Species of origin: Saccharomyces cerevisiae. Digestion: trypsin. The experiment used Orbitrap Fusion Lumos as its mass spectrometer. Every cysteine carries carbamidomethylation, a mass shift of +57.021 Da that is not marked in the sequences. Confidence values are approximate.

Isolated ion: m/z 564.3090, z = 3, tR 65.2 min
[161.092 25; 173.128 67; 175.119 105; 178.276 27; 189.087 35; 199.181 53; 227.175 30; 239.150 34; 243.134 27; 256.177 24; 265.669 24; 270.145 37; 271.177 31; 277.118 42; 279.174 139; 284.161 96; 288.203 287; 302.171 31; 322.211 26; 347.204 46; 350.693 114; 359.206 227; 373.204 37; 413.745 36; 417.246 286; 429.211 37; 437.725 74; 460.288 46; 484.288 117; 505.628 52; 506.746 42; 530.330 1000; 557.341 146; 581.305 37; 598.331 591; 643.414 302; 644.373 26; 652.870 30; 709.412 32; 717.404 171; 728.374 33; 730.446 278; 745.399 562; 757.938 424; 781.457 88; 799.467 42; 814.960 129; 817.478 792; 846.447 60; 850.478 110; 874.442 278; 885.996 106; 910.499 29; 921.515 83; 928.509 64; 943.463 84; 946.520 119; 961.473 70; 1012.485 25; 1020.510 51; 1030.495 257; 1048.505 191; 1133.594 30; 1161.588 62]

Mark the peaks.
175.119 y1 +R, 288.203 y2 +I, 417.246 y3 +E, 530.330 y4 +I, 265.669 y4^2, 643.414 y5 +I, 322.211 y5^2, 730.446 y6 +S, 817.478 y7 +S, 946.520 y8 +E, 256.177 b2 +VR, 484.288 b4 +ID, 598.331 b5 +N, 745.399 b6 +F, 373.204 b6^2, 874.442 b7 +E, 437.725 b7^2, 961.473 b8 +S, 1048.505 b9 +S, 1161.588 b10 +I, 581.305 b10^2, 271.177 y2-NH3, 799.467 y7-H2O, 928.509 y8-H2O, 239.150 b2-NH3, 728.374 b6-NH3, 429.211 b7-NH3^2, 943.463 b8-H2O, 1030.495 b9-H2O, 717.404 a6, 846.447 a7, 1020.510 a9, 1133.594 a10, 199.181 int(II-CO), 227.175 int(II), 243.134 int(IE), 277.118 int(FE)

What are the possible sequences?
VRIDNFESSIIEIR
Match probability: 99%

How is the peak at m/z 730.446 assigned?
You are looking at y6 at m/z 730.446, which corresponds to the last 6 residues (SIIEIR), charge 1+.